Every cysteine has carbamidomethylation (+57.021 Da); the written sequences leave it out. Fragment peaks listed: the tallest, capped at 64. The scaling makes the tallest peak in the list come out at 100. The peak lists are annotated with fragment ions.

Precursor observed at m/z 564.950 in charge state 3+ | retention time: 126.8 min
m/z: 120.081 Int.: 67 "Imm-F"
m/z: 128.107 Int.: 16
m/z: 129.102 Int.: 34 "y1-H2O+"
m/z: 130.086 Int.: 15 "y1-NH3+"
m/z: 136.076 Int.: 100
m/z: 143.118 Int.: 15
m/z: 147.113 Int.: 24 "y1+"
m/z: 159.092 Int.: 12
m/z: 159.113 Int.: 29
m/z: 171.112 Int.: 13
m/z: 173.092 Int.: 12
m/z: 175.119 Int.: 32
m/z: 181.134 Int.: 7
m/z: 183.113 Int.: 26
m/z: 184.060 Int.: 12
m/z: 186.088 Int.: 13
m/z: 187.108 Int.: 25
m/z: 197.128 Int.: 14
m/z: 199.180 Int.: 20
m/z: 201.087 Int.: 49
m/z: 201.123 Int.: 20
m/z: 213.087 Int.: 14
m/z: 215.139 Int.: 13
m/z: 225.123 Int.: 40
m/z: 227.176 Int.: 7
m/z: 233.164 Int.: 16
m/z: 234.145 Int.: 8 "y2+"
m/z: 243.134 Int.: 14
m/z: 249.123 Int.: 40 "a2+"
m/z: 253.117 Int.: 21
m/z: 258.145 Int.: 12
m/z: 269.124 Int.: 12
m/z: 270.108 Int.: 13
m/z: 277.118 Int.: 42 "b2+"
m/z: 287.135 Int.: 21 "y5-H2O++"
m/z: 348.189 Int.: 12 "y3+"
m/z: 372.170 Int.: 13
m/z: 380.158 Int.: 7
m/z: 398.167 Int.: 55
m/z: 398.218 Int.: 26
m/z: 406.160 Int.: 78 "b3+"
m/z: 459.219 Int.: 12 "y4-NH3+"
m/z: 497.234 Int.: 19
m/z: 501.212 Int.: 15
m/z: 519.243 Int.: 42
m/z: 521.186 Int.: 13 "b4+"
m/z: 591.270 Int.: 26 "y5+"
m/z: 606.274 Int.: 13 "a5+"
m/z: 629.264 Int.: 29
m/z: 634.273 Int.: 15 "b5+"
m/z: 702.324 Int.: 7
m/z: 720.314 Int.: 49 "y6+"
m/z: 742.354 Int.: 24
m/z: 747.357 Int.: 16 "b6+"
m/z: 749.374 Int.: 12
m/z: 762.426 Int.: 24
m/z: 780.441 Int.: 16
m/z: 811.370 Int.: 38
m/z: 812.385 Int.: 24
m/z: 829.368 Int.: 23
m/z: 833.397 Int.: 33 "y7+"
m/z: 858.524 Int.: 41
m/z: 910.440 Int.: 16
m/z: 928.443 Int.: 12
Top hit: FEEDLLLLEDQNSK
Est. probability: 99%
Mods: none
Elemental formula: C74H117N17O28
Calculated monoisotopic mass: 1691.8254 Da
Cleavages seen: 11 of 13
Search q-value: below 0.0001
Taxon: Mus musculus
Neutral mass: 1691.828 Da
Residues the ladder does not order: F1-E2, D10-Q11

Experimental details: The specimen is from Mus musculus. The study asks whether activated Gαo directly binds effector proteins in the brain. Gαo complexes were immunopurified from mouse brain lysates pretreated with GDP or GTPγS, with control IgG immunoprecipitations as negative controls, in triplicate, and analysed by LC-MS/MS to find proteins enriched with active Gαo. The sample: material: whole brain lysate immunoprecipitate; treatment: anti-Gαo IP, GTPγS; dose: 100 µM nucleotide; extract: gel plug in-gel tryptic digest. The peptides result from digestion with trypsin. Which instrument? Q Exactive Plus.